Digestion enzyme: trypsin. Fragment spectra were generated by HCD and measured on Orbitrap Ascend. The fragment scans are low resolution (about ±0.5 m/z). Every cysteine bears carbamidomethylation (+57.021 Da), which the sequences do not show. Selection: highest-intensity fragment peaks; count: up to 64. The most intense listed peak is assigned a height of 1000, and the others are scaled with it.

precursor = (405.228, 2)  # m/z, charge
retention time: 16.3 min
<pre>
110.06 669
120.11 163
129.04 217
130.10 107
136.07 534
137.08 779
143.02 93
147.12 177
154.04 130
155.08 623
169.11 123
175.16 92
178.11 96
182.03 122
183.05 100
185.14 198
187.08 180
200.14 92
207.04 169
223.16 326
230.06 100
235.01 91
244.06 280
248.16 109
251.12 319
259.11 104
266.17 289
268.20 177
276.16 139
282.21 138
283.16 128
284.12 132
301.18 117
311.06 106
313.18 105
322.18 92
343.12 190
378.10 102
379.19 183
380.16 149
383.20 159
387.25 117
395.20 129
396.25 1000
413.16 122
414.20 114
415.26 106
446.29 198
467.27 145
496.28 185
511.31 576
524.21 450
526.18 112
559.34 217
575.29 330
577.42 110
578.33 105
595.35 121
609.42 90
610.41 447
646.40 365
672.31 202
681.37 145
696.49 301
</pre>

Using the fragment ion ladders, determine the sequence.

At charge 2+, a precursor m/z of 405.228 gives a neutral mass of 808.441 Da.

y series, read from the C-terminus, beginning at water plus a proton (19.018):
y 185.14: +166.12 = residues left unassigned
y 282.21: +97.07 = P
y 383.20: +100.99 = T
y 496.28: +113.08 = L/I
y 610.41: +114.13 = N
y 681.37: +70.96 = A
What is left from the last y ion to MH+: 128.08 = maybe K/Q, or A + G; order not shown

b ladder from the N-terminus, baseline proton = 1.007:
b 129.04: +128.03 = maybe K/Q, or A + G; order not shown
b 200.14: +71.10 = A

From these steps alone: (128.03 Da)ANLTP(166.12 Da). Leu and Ile weigh the same, so both are written L.

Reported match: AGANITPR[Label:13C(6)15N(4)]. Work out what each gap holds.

128.03 Da is AG, whose residues add up to 128.059.
166.12 Da is R[Label:13C(6)15N(4)], whose residues add up to 166.109.
Whole peptide: calculated 808.443 Da, measured 808.441.

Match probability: 0.95
Peaks accounted for: 129.04 b2+, 182.03 b3-H2O+, 185.14 y1+, 200.14 b3+, 282.21 y2+, 383.20 y3+, 396.25 parent-H2O++, 496.28 y4+, 610.41 y5+, 681.37 y6+